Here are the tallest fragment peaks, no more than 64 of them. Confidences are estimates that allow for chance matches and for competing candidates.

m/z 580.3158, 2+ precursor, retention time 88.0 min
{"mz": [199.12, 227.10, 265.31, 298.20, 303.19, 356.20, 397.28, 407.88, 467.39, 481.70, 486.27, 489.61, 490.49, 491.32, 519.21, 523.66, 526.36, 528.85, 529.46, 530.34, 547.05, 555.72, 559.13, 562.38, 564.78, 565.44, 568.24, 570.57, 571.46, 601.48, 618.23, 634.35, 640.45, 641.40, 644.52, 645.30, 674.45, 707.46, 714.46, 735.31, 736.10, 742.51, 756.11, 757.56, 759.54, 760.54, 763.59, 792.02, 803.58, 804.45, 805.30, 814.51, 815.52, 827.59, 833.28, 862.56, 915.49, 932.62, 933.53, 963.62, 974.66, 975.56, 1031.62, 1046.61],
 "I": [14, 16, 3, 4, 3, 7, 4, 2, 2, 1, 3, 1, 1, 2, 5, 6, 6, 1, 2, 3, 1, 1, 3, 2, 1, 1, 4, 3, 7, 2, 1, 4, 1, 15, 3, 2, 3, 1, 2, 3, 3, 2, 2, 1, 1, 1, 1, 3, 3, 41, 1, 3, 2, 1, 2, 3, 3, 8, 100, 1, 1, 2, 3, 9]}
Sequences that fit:
  ILEYDEVLR(+10) [high]
Modified residues: a heavy SILAC label on R9 | Calculated mass: 1158.6160 Da | Intensity explained: 70% | Bonds covered: 8 of 8 | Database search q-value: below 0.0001 | From protein: Protein translocase subunit SecA 1 (secA1, A6QF62) | Position in protein: 602-610 | Neutral mass: 1158.617 Da | Order taken from the database: none
Assignments: 298.20 is y2; 397.28 is y3; 526.36 is y4; 641.40 is y5; 804.45 is y6; 933.53 is y7; 1046.61 is y8; 227.10 is b2; 356.20 is b3; 519.21 is b4; 634.35 is b5; 862.56 is b7; 975.56 is b8; 915.49 is y7-H2O; 199.12 is a2; 571.46 is p-H2O 2+; 805.30 is y6 iso1

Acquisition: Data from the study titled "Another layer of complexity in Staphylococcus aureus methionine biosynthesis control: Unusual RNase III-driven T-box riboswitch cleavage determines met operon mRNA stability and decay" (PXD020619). Source species: Staphylococcus aureus subsp. aureus str. Newman. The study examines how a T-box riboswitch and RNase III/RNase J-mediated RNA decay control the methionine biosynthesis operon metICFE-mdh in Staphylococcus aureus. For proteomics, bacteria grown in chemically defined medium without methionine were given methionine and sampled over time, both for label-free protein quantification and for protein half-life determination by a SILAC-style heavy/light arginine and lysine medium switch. The protease used was trypsin. The fragmentation method was CID. Expect fragment mass errors of up to 0.5 m/z.